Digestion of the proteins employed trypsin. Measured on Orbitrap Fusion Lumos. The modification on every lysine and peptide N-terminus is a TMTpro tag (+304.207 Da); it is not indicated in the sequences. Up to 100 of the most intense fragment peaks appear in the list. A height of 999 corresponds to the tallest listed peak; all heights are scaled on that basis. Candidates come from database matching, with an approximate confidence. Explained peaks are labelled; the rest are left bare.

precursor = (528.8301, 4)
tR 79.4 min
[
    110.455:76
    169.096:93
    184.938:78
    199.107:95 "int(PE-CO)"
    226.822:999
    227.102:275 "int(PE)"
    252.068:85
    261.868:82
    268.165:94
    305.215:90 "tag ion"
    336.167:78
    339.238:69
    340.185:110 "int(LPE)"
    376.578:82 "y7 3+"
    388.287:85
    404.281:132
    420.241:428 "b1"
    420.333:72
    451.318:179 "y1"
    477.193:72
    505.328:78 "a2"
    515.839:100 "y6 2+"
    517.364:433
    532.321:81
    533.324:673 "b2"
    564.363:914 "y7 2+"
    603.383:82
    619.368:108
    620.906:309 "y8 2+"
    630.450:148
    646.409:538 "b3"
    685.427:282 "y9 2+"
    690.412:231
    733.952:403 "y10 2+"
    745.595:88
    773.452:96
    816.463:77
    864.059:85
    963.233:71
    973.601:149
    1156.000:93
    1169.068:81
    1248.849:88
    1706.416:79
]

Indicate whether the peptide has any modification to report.
No.

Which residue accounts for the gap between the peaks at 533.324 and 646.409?
With a residue mass of 113.084, leucine or isoleucine (L/I) matches the gap of 113.085.

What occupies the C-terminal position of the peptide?
Lysine (K)

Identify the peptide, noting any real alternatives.
DLLPELPVQPVRK, confident